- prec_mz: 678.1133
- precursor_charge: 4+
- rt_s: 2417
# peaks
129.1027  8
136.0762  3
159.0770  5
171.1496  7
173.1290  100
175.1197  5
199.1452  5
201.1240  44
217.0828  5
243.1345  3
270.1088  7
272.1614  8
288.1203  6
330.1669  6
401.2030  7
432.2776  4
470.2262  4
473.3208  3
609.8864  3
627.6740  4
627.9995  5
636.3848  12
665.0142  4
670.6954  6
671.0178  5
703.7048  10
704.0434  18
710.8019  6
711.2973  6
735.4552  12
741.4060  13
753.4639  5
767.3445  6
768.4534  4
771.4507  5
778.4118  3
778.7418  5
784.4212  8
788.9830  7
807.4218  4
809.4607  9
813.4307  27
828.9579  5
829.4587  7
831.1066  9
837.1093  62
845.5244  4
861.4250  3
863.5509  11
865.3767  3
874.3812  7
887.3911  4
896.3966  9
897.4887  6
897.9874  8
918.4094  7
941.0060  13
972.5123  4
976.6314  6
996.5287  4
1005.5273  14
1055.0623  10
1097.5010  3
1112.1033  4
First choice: SLASELVESHDGHEEIIKVYLKGR, 99%
Modifications: none; Chemical formula: C119H193N33O39; Calculated mass: 2708.4133 Da; Intensity explained: 76%; Cleavages seen: 17 of 23; Protein match: Tuftelin (TUFT1, Q9NNX1); Position in protein: 62-85; Observed mass: 2708.424 Da; Residues whose order the peaks leave open: S1-L2, G12-E14, E15-I16, L21-G23
Peak identities:
136.0762,Imm-Y
159.0770,int. AS
173.1290,a2+
175.1197,y1+
201.1240,b2+
217.0828,int. SE
243.1345,int. EL
270.1088,int. ASE-H2O
272.1614,b3+
288.1203,int. ASE
330.1669,int. SEL
401.2030,int. LASE
432.2776,y7++
470.2262,b5-H2O+
473.3208,y4+
609.8864,y10++
627.6740,y16+++
636.3848,y5+
703.7048,y18+++
704.0434,y18+++ M+1
735.4552,y6+
741.4060,y19+++
771.4507,y13++
784.4212,y20+++
813.4307,y21+++
828.9579,y14++
829.4587,y14++ M+1
837.1093,y22+++
863.5509,y7+
897.4887,y15++
897.9874,y15++ M+1
941.0060,y16++
976.6314,y8+
996.5287,y17-H2O++
1005.5273,y17++
1055.0623,y18++

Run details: The sample analysed here came from Homo sapiens. MS/MS fragmentation: HCD.